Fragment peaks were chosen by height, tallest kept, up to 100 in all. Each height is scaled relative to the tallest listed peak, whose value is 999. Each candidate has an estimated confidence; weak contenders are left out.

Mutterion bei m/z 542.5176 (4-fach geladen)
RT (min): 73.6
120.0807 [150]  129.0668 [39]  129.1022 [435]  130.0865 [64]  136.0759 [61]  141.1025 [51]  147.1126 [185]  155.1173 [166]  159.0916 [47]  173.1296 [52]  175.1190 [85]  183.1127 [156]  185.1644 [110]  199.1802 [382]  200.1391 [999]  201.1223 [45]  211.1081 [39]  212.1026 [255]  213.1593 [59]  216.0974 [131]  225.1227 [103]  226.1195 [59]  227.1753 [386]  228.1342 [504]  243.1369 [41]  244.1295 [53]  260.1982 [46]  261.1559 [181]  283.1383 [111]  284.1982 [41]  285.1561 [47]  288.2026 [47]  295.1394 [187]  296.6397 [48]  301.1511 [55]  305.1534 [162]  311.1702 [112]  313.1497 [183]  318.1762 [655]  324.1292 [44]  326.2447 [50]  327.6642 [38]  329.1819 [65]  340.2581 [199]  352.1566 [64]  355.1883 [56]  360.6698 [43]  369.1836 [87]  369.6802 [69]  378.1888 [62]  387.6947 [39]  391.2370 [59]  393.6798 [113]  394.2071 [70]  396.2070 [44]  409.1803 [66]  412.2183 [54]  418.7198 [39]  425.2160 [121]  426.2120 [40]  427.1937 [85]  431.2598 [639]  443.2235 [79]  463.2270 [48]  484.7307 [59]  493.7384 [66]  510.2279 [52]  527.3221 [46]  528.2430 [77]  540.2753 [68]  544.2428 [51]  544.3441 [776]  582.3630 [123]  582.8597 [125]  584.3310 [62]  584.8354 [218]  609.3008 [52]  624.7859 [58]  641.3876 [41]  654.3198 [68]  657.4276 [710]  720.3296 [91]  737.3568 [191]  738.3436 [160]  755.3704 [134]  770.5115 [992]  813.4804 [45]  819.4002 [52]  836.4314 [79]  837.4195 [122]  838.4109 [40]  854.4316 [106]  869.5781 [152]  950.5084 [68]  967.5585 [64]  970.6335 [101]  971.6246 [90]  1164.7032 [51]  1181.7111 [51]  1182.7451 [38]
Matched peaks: 120.0807 (immonium F), 129.1022 (y1-H2O), 130.0865 (y1-NH3), 147.1126 (y1), 260.1982 (y2), 324.1292 (b3), 391.2370 (y3), 393.6798 (b7++), 484.7307 (b9-H2O++), 493.7384 (b9++), 624.7859 (b11++)
Top hit: HADPLHDLSFDNSDLVMLK [0.90]
Modified residues: none | Elemental formula: C95H147N25O31S | Calculated mass: 2166.0416 Da | Error: -0.1 ppm | Bond coverage: 7 of 18 | Protein: Integrator complex subunit 1 (INTS1, Q8N201) | Neutral mass: 2166.041 Da | Order not fixed by the main ion series: H1-D3, P4-D7, L8-S9, F10-D11, N12-V16
Probable co-eluting peptide: NLTNPNTVIILIGNK, 3+, precursor 541.99. Ions: 228.1342 (b2), 261.1559 (y2), 318.1762 (y3), 329.1819 (b3), 431.2598 (y4), 443.2235 (b4), 540.2753 (b5), 544.3441 (y5), 654.3198 (b6), 657.4276 (y6), 755.3704 (b7), 770.5115 (y7), 854.4316 (b8), 869.5781 (y8), 970.6335 (y9)

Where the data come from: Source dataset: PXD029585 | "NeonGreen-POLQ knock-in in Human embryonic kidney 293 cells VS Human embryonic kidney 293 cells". Sample: Homo sapiens. Nuclear extracts (5 mg) immunoprecipitated with mNeonGreen-Trap magnetic agarose beads, on-bead trypsin/LysC digestion, C18 StageTip desalting; label-free nanoLC-MS/MS on Orbitrap Exploris 480. Conditions of this sample: strain: HEK-293T; material: nuclear extract; extract: mNeonGreen-Trap immunoprecipitation. The proteins underwent trypsin digestion. Precursors were fragmented using HCD; instrument: Orbitrap Exploris 480.